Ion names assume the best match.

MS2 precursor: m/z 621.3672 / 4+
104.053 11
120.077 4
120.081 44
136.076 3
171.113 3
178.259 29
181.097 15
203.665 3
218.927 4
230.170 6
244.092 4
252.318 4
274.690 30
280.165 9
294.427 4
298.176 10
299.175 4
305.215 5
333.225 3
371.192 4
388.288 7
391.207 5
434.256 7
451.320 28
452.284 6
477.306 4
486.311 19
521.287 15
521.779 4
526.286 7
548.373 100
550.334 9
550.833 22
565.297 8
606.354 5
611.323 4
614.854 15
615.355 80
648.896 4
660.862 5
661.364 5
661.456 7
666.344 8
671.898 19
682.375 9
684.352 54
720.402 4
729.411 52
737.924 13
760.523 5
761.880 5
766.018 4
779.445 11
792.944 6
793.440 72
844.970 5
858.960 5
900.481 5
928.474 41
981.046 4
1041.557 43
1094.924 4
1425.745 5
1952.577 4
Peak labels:
immonium F: 120.081
immonium Y: 136.076
y2^2: 274.690
PTV-H2O internal: 280.165
PTV internal: 298.176
intact tag: 305.215
DGVV internal: 371.192
b1: 434.256
y1: 451.320
b2: 521.287
PTVID internal: 526.286
y2: 548.373
y3: 661.456
b3-H2O: 666.344
b3: 684.352
y4: 760.523
a5: 900.481
b5: 928.474
b6: 1041.557
First choice: [+304.2071]-ESYPFLPTVIDGVVLPK[+304.2071]
Conf.: very high, 99%
Explained intensity: 45%; Backbone bonds with an ion: 9 of 16; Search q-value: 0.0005; From protein: Carboxylesterase 1D (Ces1d, Q8VCT4); Measured neutral mass: 2481.440 Da; Order taken from the database: P4-F5, P7-V13

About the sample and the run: organism=Mus musculus. Sample details: material: heart. The proteins were cleaved with trypsin. The instrument was Orbitrap Fusion Lumos, and the fragmentation method was HCD.